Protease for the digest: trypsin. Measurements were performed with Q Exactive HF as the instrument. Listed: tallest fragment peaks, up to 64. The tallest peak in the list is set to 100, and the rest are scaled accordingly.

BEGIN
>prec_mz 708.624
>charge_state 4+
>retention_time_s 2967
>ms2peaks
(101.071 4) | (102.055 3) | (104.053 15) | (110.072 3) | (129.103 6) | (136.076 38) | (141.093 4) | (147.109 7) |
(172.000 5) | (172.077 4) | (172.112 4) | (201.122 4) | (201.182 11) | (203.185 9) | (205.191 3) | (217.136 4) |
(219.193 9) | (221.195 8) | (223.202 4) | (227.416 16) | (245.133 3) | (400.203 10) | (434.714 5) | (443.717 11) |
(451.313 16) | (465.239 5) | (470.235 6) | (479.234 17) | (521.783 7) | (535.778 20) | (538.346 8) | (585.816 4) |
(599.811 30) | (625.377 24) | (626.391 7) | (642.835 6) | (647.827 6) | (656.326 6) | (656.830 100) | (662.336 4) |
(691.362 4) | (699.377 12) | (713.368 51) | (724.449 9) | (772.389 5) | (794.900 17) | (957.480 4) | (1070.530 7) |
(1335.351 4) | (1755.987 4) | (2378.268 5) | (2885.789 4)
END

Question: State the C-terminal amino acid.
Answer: Lysine (K)

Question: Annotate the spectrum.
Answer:
451.313 y_1+
538.346 y_2+
625.377 y_3+
724.449 y_4+
662.336 b_3+
400.203 b_4++
443.717 b_5++
957.480 b_6+
479.234 b_6++
1070.530 b_7+
535.778 b_7++
599.811 b_8++
656.830 b_9++
713.368 b_10++
794.900 b_11++
434.714 b_5-H2O++
470.235 b_6-H2O++
647.827 b_9-H2O++
201.122 internal LS
217.136 internal ML-CO
245.133 internal ML
101.071 immonium Q
104.053 immonium M
110.072 immonium H
136.076 immonium Y

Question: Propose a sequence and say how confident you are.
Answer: [iTRAQ8plex]-NQDHSALQNLYMLSSTVSSK[iTRAQ8plex] (firm)

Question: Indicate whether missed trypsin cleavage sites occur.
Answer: None present.

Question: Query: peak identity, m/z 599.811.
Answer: m/z 599.811 represents b_8++, namely the first 8 residues (NQDHSALQ), charge 2+.